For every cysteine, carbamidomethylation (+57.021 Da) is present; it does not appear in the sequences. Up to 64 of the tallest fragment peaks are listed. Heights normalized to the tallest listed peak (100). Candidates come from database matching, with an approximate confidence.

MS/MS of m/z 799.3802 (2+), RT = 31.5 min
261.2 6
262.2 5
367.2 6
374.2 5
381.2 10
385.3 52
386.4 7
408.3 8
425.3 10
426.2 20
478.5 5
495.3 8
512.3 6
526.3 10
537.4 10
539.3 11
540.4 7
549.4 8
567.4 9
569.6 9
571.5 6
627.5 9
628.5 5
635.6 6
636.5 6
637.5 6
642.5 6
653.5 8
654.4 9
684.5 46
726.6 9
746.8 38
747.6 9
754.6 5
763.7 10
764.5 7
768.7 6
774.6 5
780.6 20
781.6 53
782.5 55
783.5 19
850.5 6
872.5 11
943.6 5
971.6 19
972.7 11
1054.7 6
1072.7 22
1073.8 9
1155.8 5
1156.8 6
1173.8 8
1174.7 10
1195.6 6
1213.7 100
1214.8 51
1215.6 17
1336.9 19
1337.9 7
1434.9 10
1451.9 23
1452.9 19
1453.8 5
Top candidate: RLDPTCEVTTYDK 99%
Modified residues: only the fixed ones
Calculated monoisotopic mass: 1596.7454 Da
Share of listed intensity explained: 48%
Backbone bonds with an ion: 7 of 12
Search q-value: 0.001
Explained peaks: 425.3 (y3), 526.3 (y4), 627.5 (y5), 726.6 (y6), 1213.7 (y10), 385.3 (b3), 872.5 (b7), 971.6 (b8), 1072.7 (b9), 1173.8 (b10), 1336.9 (b11), 1451.9 (b12), 408.3 (y3-NH3), 1195.6 (y10-H2O), 367.2 (b3-H2O), 1054.7 (b9-H2O), 1155.8 (b10-H2O), 1156.8 (b10-NH3), 1434.9 (b12-NH3), 943.6 (a8), 386.4 (b3 M+1), 972.7 (b8 M+1), 1073.8 (b9 M+1), 1214.8 (y10 M+1), 1337.9 (b11 M+1), 1452.9 (b12 M+1)

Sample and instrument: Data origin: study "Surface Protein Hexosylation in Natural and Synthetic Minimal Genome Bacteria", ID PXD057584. Species listed for the study: Mycoplasmoides genitalium G37 and Mycoplasma mycoides subsp. capri str. GM12. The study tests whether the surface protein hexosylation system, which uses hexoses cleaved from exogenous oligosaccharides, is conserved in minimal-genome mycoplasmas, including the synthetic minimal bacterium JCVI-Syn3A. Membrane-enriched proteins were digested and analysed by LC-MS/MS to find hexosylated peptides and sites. Experimental condition: strain: JCVI-Syn3A; material: membrane-enriched cell fraction; genotype: synthetic minimal genome; medium: SP4 medium with 3 mg/mL maltose; time: stationary phase; extract: trypsin/Lys-C digest, C18 cleanup. Digested with trypsin. Tandem mass spectra were obtained on LTQ Orbitrap Velos Pro. Expect fragment mass errors of up to 0.5 m/z.